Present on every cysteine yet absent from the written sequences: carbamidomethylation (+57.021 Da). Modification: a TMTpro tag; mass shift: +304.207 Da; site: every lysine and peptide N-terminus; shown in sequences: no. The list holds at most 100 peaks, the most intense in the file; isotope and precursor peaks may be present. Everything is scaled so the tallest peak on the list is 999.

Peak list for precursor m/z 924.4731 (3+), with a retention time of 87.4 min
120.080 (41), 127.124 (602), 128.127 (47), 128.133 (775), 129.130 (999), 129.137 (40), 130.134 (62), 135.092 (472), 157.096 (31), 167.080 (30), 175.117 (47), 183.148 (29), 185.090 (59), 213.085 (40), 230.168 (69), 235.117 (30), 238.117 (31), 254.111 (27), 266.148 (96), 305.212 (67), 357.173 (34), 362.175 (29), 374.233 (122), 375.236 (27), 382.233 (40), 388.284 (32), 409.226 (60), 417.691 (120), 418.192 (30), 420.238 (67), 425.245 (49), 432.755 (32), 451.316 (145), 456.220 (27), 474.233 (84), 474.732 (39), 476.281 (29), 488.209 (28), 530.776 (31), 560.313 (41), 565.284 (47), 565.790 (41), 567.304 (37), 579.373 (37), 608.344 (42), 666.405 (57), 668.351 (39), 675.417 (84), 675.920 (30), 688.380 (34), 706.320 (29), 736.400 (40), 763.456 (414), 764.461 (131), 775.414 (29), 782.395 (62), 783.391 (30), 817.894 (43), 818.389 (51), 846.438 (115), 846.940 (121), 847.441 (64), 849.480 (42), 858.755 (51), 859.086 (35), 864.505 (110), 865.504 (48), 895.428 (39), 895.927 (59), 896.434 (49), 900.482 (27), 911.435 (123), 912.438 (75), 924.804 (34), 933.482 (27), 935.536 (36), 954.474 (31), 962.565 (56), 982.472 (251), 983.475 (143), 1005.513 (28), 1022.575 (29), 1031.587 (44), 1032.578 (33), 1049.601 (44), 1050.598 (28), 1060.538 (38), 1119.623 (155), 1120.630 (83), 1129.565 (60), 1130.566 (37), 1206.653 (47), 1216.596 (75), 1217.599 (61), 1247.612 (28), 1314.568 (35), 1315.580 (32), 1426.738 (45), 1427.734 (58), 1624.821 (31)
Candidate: S(ph)PHQLLSPSSFSPSATPSQK (0.99)
Formula: C107[13C]14H194N27[15N]4O40P; Monoisotopic mass: 2770.4188 Da; Precursor mass error: -7.7 ppm; Backbone bonds with an ion: 14 of 19; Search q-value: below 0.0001; Species: Homo sapiens; Measured neutral mass: 2770.397 Da; Residues the ladder does not order: S1-H3, P8-F11
Assignments: 120.08 Imm-F, 127.12 tag reporter, 128.13 tag reporter, 128.13 tag reporter, 129.13 tag reporter, 129.14 tag reporter, 130.13 tag reporter, 157.10 int. SP-CO, 167.08 int. SP-H2O, 185.09 int. SP, 235.12 int. PH, 305.21 cleaved tag, 357.17 int. PSAT, 382.23 y4^2, 417.69 b4^2, 418.19 b4^2 13C, 425.25 b5-H3PO4^2, 432.76 y5^2, 451.32 y1, 474.23 b5^2, 474.73 b5^2 13C, 530.78 b6^2, 560.31 y8^2, 565.28 b7-H2O^2, 565.79 b7-H2O^2 13C, 579.37 y2, 608.34 b3-H3PO4, 666.41 y3, 668.35 y10-H2O^2, 706.32 b3, 736.40 b4-H3PO4, 763.46 y4, 764.46 y4 13C, 817.89 b12-H2O^2, 818.39 b12-NH3^2, 849.48 b5-H3PO4, 864.51 y5, 865.50 y5 13C, 935.54 y6, 962.57 b6-H3PO4, 1022.58 y7, 1049.60 b7-H3PO4, 1050.60 b7-H3PO4 13C, 1060.54 b6, 1119.62 y8, 1120.63 y8 13C, 1129.57 b7-H2O, 1130.57 b7-H2O 13C, 1206.65 y9, 1624.82 y13

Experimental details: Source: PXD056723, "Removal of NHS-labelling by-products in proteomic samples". Organisms in this study: Homo sapiens and Bos taurus. Conditions of this sample: strain: Expi293; material: cell line tryptic peptides; treatment: pooled quench conditions; extract: phosphopeptide enriched (Zr IMAC); pooled channels: Tris, hydroxylamine, methylamine quench. Proteolysis: trypsin. Fragmentation: HCD; instrument: Orbitrap Ascend.